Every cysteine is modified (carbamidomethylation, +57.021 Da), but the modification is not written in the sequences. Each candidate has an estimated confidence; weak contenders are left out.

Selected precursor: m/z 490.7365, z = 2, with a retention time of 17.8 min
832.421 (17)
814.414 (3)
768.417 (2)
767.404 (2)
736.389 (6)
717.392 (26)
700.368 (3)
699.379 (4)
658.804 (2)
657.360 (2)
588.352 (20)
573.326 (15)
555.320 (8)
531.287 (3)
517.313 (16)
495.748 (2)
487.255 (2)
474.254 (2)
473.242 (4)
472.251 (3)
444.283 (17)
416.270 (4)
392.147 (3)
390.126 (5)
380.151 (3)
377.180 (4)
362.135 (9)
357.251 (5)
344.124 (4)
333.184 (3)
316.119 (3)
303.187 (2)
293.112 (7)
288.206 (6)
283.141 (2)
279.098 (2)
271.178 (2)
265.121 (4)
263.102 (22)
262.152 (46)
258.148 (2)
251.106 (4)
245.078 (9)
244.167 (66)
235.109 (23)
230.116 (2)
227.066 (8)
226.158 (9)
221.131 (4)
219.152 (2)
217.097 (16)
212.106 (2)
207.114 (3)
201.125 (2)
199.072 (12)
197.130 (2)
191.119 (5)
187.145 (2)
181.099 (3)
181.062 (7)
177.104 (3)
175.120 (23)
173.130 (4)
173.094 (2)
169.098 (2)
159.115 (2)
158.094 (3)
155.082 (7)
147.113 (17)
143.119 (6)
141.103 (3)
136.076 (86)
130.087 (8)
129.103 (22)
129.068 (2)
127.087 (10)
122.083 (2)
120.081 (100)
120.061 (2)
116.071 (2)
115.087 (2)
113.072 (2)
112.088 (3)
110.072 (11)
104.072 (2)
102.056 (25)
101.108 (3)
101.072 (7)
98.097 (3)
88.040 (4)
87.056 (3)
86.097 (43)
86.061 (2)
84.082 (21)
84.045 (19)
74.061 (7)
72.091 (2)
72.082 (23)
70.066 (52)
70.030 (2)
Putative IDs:
* EDYESLPK: 0.99
Mods: none
Elemental formula: C43H65N9O17
Cleavages seen: 6 of 7
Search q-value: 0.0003
Protein: Deoxynucleoside triphosphate triphosphohydrolase SAMHD1 (SAMHD1, Q9Y3Z3)
Species: Homo sapiens
Residues whose order the peaks leave open: E1-D2
Explained peaks:
70.07: immonium P
84.05: immonium E-H2O
84.08: immonium K-NH3
86.10: immonium L/I
88.04: immonium D
101.11: immonium K
102.06: a1
129.10: y1-H2O
130.09: y1-NH3
136.08: immonium Y
147.11: y1
227.07: b2-H2O
244.17: y2
245.08: b2
357.25: y3
380.15: a3
444.28: y4
555.32: y5-H2O
573.33: y5
736.39: y6

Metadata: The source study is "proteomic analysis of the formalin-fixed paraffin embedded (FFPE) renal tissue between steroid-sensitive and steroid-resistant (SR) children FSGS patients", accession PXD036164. The sample originates from Homo sapiens. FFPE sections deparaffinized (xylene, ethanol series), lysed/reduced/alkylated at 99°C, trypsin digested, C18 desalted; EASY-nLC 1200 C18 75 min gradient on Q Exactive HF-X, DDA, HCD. Sample conditions: material: kidney biopsy, formalin-fixed paraffin-embedded; clinical group: focal segmental glomerulosclerosis (children). The proteins had been digested by trypsin. Spectra were acquired by HCD fragmentation.